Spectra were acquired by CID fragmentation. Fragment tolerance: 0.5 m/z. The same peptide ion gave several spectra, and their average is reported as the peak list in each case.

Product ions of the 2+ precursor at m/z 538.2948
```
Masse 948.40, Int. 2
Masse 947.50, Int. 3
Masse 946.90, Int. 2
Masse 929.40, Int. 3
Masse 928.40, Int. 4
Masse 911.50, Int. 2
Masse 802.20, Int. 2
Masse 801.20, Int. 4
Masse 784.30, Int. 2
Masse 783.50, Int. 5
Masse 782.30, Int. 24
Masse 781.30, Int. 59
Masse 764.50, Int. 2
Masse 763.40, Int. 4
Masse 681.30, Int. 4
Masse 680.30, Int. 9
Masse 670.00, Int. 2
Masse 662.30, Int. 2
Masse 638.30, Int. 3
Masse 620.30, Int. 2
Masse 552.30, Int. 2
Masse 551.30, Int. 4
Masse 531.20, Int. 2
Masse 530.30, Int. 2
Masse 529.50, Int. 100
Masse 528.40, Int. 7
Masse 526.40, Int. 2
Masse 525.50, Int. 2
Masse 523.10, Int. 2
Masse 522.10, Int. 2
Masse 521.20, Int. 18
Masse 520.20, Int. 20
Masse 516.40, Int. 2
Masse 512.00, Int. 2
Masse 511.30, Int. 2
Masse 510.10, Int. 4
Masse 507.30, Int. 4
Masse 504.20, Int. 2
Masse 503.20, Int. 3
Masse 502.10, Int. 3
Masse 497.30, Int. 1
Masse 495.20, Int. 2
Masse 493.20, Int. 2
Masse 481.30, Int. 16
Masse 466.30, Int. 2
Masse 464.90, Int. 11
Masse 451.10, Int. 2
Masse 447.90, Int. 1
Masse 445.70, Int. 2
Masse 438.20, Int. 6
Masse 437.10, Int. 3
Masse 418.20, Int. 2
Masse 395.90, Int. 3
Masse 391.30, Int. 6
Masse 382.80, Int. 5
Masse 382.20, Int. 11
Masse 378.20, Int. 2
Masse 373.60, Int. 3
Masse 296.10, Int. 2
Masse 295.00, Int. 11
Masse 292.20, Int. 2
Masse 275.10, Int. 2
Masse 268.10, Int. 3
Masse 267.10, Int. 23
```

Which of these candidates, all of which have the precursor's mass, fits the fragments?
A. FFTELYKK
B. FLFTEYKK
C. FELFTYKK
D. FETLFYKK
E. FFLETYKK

Option A.

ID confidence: secure
Assignments: 267.10 a2, 275.10 y2, 295.00 b2, 382.20 y6-H2O++, 438.20 y3, 464.90 y7++, 529.50 precursor-H2O++, 551.30 y4, 552.30 y4 isotope, 638.30 b5, 680.30 y5, 681.30 y5 isotope, 763.40 y6-H2O, 764.50 y6-H2O isotope, 781.30 y6, 782.30 y6 isotope, 801.20 b6, 802.20 b6 isotope, 928.40 y7, 929.40 b7